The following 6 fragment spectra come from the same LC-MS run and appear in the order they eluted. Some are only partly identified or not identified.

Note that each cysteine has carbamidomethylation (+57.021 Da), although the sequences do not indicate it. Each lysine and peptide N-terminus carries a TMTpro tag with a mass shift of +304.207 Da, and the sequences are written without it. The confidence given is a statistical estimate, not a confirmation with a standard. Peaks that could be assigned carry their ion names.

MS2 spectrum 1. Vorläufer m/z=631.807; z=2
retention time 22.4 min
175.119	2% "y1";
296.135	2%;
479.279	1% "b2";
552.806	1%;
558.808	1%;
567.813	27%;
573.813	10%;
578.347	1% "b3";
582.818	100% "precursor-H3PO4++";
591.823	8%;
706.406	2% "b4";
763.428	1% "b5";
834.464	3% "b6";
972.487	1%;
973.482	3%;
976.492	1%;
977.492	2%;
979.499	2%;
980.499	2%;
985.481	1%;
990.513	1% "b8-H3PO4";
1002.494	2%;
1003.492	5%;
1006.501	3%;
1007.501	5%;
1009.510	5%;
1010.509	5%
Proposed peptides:
#1 SSVQGASS[Phospho]R: 55%
#2 SSVQGAS[Phospho]SR: 45%
Protein: BAG family molecular chaperone regulator 3 (BAG3, O95817)
Neutral mass: 1261.599 Da

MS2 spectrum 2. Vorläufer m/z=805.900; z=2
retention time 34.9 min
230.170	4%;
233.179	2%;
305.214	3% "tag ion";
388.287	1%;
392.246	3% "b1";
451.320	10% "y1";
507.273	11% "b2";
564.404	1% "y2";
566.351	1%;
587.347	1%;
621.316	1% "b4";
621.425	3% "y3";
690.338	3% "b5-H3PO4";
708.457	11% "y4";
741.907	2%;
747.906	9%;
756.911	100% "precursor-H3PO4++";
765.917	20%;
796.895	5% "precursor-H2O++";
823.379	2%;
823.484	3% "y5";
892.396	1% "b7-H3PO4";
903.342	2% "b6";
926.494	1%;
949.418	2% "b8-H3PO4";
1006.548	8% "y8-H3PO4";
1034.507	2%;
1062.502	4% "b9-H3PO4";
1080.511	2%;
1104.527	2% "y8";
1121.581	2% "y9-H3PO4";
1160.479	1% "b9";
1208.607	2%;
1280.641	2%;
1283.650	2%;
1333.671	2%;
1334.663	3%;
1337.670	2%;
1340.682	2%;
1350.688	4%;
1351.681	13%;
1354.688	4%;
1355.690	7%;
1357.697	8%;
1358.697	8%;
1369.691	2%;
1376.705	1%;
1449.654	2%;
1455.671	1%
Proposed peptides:
#1 SDGGS[Phospho]DSGIK: 99%
Share of listed intensity explained: 62%
Cleavages seen: 8 of 9
Protein: Neuron navigator 2 (NAV2, Q8IVL1)
Neutral mass: 1609.785 Da

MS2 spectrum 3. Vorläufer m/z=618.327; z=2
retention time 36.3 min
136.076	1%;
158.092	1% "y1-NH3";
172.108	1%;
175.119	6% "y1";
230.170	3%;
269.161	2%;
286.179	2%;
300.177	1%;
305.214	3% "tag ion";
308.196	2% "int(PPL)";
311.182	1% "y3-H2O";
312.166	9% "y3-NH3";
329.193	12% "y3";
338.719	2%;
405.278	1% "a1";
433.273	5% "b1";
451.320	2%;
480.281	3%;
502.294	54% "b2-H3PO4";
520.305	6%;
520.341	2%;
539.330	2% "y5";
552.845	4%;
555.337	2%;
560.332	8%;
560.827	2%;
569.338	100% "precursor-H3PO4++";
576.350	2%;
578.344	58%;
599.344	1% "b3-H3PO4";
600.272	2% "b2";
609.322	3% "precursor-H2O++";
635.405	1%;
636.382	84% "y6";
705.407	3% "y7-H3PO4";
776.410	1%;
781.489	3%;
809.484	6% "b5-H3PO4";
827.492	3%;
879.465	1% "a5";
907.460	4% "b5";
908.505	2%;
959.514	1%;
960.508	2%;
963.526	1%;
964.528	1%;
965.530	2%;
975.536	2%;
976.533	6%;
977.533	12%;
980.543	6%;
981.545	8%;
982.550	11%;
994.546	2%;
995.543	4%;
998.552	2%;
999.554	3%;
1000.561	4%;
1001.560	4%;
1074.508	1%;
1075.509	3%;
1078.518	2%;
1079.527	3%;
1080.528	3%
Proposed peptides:
#1 QS[Phospho]PPLPGR: 99%
Share of listed intensity explained: 61%
Cleavages seen: 5 of 7
Protein: Palmitoyltransferase ZDHHC5 (ZDHHC5, Q9C0B5)
Neutral mass: 1234.639 Da

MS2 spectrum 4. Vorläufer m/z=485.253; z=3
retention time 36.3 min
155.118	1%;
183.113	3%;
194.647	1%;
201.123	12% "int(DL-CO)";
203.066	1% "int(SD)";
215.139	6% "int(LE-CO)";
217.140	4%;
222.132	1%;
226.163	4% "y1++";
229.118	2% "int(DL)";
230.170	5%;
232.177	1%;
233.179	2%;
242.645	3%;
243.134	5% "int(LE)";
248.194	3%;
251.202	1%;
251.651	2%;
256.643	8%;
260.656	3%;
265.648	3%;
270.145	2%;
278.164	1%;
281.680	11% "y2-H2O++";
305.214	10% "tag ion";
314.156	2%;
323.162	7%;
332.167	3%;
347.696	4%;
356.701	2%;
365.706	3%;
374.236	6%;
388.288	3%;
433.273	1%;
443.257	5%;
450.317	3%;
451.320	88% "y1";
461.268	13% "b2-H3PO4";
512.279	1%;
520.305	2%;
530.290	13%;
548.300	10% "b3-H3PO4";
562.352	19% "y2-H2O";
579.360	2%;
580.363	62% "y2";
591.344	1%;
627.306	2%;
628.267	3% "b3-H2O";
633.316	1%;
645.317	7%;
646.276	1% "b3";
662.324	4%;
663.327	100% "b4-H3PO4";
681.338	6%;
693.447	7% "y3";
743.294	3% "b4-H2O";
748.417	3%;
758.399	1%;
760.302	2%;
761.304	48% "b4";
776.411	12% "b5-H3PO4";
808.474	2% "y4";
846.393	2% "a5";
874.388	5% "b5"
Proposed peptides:
#1 S[Phospho]SSDLEK: 75%
#2 SS[Phospho]SDLEK: 25%
Protein: Inactive tyrosine-protein kinase PRAG1 (PRAG1, Q86YV5)
Neutral mass: 1452.737 Da

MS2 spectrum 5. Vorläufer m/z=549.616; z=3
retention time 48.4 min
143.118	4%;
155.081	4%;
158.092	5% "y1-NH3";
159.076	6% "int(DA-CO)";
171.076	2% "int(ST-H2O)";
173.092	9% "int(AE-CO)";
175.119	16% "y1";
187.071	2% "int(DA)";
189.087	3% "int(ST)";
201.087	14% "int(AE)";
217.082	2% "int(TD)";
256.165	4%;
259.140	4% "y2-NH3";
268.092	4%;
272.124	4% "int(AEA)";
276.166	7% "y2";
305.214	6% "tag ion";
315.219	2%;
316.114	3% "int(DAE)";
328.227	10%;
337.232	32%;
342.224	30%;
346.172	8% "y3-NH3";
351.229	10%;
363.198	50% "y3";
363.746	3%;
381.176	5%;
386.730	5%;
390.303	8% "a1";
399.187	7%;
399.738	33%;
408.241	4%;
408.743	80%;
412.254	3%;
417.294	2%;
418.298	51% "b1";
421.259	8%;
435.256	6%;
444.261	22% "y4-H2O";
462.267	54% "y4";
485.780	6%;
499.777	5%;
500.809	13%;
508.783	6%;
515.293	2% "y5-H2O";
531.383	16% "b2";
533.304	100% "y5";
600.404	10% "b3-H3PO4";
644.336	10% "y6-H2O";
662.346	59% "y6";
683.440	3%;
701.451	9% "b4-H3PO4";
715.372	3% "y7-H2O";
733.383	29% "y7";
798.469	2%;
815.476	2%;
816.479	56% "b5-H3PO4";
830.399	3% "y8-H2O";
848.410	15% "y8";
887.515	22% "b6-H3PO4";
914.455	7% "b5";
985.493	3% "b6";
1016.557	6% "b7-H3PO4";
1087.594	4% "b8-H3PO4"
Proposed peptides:
#1 LLS[Phospho]TDAEAVSTR: 70%
#2 LLST[Phospho]DAEAVSTR: 25%
Protein: Transcription initiation factor TFIID subunit 7 (TAF7, Q15545)
Neutral mass: 1645.826 Da

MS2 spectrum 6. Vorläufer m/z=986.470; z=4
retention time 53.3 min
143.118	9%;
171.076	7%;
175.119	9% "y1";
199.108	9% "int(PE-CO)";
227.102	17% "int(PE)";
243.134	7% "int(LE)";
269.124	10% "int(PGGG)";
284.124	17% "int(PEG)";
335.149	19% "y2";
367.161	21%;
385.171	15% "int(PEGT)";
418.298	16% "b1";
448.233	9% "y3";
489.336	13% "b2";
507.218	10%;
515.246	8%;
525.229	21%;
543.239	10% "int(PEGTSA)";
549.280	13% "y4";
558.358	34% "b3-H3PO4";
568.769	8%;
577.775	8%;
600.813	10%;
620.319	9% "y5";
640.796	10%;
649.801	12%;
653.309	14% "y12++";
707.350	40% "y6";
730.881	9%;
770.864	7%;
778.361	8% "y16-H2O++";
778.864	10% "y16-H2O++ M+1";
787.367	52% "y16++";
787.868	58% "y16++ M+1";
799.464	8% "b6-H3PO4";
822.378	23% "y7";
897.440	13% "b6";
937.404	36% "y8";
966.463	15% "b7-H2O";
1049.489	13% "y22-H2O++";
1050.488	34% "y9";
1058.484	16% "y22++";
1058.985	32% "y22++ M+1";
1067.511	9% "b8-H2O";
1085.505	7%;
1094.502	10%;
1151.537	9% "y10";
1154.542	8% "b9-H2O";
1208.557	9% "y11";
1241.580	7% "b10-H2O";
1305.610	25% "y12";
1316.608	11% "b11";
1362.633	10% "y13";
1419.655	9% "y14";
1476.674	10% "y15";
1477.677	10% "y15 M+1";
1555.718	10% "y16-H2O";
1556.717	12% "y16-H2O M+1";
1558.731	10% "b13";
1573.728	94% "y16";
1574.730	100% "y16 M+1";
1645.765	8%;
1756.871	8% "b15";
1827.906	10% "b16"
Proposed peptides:
#1 LAS[Phospho]PSGSTSSGLEVVAPEGTSAPGGGPGTLDDSATICR: 95%
Share of listed intensity explained: 85%
Cleavages seen: 23 of 37
Protein: Transcription intermediary factor 1-beta (TRIM28, Q13263)
Neutral mass: 3941.851 Da

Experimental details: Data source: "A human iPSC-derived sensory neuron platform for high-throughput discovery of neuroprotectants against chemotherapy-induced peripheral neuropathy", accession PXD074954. The origin of the sample is Homo sapiens. Sample conditions: run type: fraction series; extract: Fe-NTA phosphopeptide enrichment; fraction: 11. Cleaved with trypsin. For these measurements the instrument was Orbitrap Ascend and fragmentation was done by HCD.